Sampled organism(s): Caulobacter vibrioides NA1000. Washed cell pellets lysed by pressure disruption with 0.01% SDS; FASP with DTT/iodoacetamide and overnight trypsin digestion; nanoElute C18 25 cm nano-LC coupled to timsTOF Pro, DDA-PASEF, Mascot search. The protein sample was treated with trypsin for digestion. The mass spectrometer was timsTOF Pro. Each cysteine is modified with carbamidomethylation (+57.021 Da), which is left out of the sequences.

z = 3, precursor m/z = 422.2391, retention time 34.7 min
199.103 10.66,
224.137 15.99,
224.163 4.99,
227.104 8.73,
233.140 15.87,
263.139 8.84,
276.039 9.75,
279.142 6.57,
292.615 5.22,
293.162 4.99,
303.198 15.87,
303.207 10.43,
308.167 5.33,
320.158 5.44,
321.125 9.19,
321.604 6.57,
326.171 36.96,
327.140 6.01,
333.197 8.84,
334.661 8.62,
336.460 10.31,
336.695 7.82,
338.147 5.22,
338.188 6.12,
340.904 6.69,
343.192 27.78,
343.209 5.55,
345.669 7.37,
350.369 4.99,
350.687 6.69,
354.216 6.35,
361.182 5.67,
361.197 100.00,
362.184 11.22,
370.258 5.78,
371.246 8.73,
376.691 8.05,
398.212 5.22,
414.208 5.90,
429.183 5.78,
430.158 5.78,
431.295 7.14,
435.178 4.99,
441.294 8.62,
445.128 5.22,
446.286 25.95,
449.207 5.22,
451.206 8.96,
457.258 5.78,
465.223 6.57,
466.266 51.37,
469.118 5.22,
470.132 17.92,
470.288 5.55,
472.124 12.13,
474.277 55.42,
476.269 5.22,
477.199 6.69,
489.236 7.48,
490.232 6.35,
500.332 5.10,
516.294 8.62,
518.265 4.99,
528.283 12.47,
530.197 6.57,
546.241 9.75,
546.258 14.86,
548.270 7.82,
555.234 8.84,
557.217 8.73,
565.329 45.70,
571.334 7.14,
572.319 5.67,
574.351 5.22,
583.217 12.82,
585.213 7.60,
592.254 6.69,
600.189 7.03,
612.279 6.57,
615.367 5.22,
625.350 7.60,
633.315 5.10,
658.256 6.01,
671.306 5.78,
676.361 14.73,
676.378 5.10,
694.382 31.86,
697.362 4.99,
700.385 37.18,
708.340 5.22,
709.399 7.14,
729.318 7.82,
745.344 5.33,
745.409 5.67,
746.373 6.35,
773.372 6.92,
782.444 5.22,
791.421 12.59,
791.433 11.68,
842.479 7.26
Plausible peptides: no confident match